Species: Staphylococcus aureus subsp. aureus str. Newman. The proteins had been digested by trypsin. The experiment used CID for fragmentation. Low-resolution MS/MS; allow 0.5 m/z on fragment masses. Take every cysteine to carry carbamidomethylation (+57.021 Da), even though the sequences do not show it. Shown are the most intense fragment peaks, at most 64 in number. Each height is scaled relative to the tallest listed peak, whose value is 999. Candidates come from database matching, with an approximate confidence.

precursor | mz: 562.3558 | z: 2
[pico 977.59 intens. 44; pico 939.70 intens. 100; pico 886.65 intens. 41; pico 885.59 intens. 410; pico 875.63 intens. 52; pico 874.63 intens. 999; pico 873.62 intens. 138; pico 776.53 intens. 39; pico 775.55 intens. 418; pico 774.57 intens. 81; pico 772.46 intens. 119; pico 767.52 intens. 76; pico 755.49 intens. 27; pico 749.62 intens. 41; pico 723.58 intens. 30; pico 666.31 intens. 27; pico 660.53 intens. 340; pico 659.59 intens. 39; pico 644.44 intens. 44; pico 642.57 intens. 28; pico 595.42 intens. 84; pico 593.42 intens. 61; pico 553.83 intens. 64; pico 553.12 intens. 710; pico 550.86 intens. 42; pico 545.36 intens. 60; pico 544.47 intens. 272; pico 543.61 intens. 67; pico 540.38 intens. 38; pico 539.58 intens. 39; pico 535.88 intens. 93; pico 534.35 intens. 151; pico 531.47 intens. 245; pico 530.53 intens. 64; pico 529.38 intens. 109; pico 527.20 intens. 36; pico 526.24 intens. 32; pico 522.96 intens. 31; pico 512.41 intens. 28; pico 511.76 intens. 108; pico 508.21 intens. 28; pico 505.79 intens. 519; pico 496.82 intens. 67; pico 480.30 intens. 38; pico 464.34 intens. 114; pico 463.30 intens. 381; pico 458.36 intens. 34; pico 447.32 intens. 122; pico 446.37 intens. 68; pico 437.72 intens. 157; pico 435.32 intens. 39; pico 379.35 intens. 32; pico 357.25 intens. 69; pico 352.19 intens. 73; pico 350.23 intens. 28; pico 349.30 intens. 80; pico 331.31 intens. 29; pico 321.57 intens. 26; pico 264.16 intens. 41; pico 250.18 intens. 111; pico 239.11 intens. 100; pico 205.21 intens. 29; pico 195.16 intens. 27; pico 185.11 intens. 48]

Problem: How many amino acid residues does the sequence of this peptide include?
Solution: The peptide is 9 residues long.

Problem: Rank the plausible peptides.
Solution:
* IK[Label:13C(6)15N(2)]VDEPLK[Label:13C(6)15N(2)]R[Label:13C(6)15N(4)] (confidence 99%)

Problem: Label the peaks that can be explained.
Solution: 185.11 -> y1, 250.18 -> b2, 331.31 -> b3-H2O, 349.30 -> b3, 437.72 -> y7++, 446.37 -> b4-H2O, 447.32 -> b4-NH3, 505.79 -> y8++, 531.47 -> y4, 553.12 -> parent-H2O++, 593.42 -> b5, 642.57 -> y5-H2O, 660.53 -> y5, 775.55 -> y6, 776.53 -> y6 iso1, 874.63 -> y7, 875.63 -> y7 iso1, 939.70 -> b8